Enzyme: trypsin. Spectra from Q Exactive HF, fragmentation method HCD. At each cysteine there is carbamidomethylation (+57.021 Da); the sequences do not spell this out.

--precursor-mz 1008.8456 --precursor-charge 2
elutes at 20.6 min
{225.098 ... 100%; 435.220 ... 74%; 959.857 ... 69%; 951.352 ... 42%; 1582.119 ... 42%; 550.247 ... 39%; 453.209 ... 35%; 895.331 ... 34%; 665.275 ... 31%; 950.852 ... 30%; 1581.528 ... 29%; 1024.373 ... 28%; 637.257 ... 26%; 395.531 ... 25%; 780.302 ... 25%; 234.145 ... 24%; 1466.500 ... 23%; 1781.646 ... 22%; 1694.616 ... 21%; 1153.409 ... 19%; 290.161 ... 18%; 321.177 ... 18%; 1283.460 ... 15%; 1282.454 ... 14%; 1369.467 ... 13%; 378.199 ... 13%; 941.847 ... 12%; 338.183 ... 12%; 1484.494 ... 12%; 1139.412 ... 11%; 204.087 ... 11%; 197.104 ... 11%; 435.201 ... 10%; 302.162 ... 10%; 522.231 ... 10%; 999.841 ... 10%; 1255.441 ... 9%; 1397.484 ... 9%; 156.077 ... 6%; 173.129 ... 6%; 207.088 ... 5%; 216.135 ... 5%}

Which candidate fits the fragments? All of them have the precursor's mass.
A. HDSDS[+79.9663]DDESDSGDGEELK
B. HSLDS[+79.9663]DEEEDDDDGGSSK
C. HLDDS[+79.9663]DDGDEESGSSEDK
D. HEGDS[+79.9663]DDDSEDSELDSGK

The answer is B. b and y ions that find a matching peak: 0 for A, 15 for B, 2 for C and 0 for D.

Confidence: 99%
Fragment matches: b2 = 225.098, y5 = 435.220, prec-H3PO4++ = 959.857, y6 = 550.247, b4 = 453.209, y9 = 895.331, y7 = 665.275, y15-H3PO4 = 1581.528, y10 = 1024.373, b6-H3PO4 = 637.257, y8 = 780.302, y2 = 234.145, y14-H3PO4 = 1466.500, y17-H3PO4 = 1781.646, y16-H3PO4 = 1694.616, y11 = 1153.409, y3 = 321.177, y12 isotope = 1283.460, y12 = 1282.454, b12-H3PO4 = 1369.467, y4 = 378.199, b3 = 338.183, b13-H3PO4 = 1484.494, b10-H3PO4 = 1139.412, a2 = 197.104, b4-H2O = 435.201, b5-H3PO4 = 522.231, prec-H2O++ = 999.841, y13 = 1397.484, b2-H2O = 207.088, y2-H2O = 216.135